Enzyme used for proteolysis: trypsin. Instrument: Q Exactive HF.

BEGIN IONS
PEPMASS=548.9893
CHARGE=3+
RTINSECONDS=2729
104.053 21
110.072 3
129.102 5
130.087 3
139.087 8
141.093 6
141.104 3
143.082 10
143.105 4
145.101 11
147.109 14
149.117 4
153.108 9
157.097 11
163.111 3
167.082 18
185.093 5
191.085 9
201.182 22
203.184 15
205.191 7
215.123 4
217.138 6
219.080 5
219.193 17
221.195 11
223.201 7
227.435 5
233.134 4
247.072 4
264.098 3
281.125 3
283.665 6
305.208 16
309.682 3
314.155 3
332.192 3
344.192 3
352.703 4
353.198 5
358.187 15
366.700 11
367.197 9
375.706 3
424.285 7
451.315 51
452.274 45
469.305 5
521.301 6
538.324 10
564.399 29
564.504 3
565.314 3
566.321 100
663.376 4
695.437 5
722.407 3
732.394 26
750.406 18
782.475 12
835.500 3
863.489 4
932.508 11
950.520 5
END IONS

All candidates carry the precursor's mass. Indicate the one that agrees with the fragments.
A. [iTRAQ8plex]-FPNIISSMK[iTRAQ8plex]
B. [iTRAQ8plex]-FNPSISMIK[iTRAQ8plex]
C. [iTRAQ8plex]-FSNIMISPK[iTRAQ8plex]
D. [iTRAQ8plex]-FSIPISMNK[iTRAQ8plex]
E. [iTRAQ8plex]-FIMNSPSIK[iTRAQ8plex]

Option B.

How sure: 0.99
Labelled peaks: 104.053 is M immonium; 157.097 is int PS-CO; 167.082 is int PS-H2O; 185.093 is int PS; 191.085 is int SM-CO; 219.080 is int SM; 305.208 is tag ion; 424.285 is a1; 451.315 is y1; 452.274 is b1; 538.324 is a2; 564.399 is y2; 566.321 is b2; 663.376 is b3; 695.437 is y3; 722.407 is a4; 732.394 is b4-H2O; 750.406 is b4; 782.475 is y4; 863.489 is b5; 932.508 is b6-H2O; 950.520 is b6